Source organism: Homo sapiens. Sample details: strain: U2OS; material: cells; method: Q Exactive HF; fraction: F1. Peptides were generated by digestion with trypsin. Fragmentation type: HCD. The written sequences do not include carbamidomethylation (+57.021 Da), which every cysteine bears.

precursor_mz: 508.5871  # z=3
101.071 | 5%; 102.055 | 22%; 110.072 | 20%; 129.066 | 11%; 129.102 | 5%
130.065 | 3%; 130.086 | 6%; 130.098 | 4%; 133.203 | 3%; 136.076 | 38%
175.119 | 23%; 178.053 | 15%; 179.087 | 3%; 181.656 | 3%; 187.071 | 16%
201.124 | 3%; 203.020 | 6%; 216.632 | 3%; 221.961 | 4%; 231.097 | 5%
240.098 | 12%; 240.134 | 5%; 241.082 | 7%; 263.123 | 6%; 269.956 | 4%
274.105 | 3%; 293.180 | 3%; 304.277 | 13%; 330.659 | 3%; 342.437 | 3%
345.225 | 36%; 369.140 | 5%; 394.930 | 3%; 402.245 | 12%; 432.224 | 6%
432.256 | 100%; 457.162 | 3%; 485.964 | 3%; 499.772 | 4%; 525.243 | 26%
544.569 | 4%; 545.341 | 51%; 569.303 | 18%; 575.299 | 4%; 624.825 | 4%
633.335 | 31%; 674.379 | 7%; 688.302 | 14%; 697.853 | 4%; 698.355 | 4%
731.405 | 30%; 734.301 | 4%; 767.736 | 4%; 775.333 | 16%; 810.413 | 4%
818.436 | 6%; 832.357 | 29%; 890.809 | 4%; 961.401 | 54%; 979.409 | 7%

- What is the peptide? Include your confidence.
  EEQRYSGELSGIR
Reliability: 99%

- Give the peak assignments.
  175.12 (y1 +R); 345.23 (y3 +GI); 432.26 (y4 +S); 216.63 (y4(2+)); 545.34 (y5 +L); 674.38 (y6 +E); 731.41 (y7 +G); 818.44 (y8 +S); 569.30 (y10(2+) +RY); 633.34 (y11(2+) +Q); 697.85 (y12(2+) +E); 979.41 (b8); 624.83 (y11-NH3(2+)); 241.08 (b2-H2O); 369.14 (b3-H2O); 525.24 (b4-H2O); 263.12 (b4-H2O(2+)); 688.30 (b5-H2O); 775.33 (b6-H2O); 832.36 (b7-H2O); 961.40 (b8-H2O); 102.06 (a1); 231.10 (a2); 187.07 (internal GE); 201.12 (internal LS); 274.11 (internal SGE); 101.07 (immonium Q); 136.08 (immonium Y); 698.36 (y12(2+)+i)

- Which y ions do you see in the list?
  y1, y3, y4, y5, y6, y7, y8, y10, y11 and y12.

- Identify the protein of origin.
  Something about silencing protein 10 (UTP3, Q9NQZ2), residues 457 to 469.